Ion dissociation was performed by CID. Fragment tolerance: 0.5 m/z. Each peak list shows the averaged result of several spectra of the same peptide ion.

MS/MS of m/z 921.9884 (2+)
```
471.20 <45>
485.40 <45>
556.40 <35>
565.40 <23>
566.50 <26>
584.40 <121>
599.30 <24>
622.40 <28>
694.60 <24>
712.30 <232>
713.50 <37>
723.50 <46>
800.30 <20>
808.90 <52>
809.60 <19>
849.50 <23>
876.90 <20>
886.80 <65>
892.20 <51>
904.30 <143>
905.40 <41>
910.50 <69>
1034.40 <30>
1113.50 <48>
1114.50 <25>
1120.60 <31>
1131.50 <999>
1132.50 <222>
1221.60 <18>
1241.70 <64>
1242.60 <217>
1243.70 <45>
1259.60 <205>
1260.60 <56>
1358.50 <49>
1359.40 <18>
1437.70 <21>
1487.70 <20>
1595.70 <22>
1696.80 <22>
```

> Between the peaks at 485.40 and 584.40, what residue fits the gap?
A gap of 99.00 fits valine (V), residue mass 99.07.

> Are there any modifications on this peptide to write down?
None to report.

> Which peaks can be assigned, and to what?
y6 (622.40), y7 (723.50), y10 (1034.40), y11 (1131.50), y12 (1259.60), y13 (1358.50), y14 (1487.70), y15 2+ (808.90), b4 (485.40), b5 (584.40), b6 (712.30), b7 (809.60), b8 (910.50), b10 (1120.60), b11 (1221.60), b13 (1437.70), b15 (1595.70), b16 (1696.80), y11-H2O (1113.50), y12-H2O (1241.70), y12-NH3 (1242.60), a5 (556.40), y11 isotope (1132.50), y12-NH3 isotope (1243.70), y12 isotope (1260.60), y13 isotope (1359.40)

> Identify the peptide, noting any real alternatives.
IIEEVQPTPLTSESATK
How sure: 99%
Close rivals: none